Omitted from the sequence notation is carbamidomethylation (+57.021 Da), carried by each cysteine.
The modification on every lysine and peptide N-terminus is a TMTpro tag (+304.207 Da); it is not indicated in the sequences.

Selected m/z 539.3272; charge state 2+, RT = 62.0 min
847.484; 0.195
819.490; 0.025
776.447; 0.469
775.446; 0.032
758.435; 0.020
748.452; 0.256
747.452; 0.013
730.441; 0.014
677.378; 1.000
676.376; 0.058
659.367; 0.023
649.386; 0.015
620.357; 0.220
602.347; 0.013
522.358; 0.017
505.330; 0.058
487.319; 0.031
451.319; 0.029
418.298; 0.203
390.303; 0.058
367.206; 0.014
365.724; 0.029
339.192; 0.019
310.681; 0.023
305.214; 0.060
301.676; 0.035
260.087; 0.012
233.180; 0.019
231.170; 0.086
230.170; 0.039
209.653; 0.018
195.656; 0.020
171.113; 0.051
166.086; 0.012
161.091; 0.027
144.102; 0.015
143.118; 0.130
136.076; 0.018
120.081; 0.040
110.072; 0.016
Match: LSDGVAVL (very high)
Mass error: -0.3 ppm
Cleavages seen: 6 of 7
Protein match: 60 kDa heat shock protein, mitochondrial (HSPD1, P10809)
Taxon: Homo sapiens
Observed mass: 1076.640 Da
Specificity: one end was not made by the enzyme
Peak identities:
231.17: y2
418.30: b1
505.33: b2
620.36: b3
677.38: b4
776.45: b5
847.48: b6
487.32: b2-H2O
602.35: b3-H2O
659.37: b4-H2O
758.44: b5-H2O
390.30: a1
649.39: a4
748.45: a5
819.49: a6
143.12: internal VA-CO
171.11: internal VA
260.09: internal SDG
305.21: tag ion

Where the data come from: organism=Homo sapiens. Sample details: strain: HEK293; material: cells; fraction: 8. The enzyme used for digestion was trypsin. MS2 spectra: HCD, acquired on Q Exactive.